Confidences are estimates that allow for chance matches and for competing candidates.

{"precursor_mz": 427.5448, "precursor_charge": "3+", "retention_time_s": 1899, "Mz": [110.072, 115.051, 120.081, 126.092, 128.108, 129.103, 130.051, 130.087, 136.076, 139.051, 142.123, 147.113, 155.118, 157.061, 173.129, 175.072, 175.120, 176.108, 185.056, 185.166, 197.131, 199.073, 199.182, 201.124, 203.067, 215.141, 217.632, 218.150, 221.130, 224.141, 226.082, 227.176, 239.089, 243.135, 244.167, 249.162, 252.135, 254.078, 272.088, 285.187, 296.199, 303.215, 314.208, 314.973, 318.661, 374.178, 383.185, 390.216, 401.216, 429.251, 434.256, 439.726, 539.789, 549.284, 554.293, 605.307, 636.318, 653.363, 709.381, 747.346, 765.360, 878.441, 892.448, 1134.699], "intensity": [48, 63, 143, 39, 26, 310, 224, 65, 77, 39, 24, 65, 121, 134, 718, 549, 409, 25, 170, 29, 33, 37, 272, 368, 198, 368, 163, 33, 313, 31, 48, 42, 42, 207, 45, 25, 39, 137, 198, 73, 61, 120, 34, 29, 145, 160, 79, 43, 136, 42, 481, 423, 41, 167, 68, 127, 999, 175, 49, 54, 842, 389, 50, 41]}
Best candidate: DSSLLESDMKR (99%)
Modifications: none
Formula: C51H89N15O21S
Calculated mass: 1279.6078 Da
From protein: Nuclear valosin-containing protein-like (NVL, O15381)
Protein positions: 209-219
Species: Homo sapiens
Precursor neutral mass: 1279.613 Da
Stretches of unproven order: D1-S2, S3-L4
Annotation: 173.129 int(SL-CO) | 175.072 a2 | 175.120 y1 | 185.056 b2-H2O | 199.182 int(LL-CO) | 201.124 int(SL) | 203.067 b2 | 215.141 int(LE-CO) | 217.632 y3²⁺ | 227.176 int(LL) | 243.135 int(LE) | 272.088 b3-H2O | 296.199 int(SLL-H2O) | 303.215 y2 | 314.208 int(SLL) | 318.661 y5²⁺ | 374.178 y6-H2O²⁺ | 383.185 y6²⁺ | 434.256 y3 | 439.726 y7²⁺ | 539.789 y9²⁺ | 549.284 y4 | 636.318 y5 | 747.346 y6-H2O | 765.360 y6 | 878.441 y7

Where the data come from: The sample was taken from Homo sapiens. The enzyme used for digestion was trypsin. Ion dissociation was performed by HCD.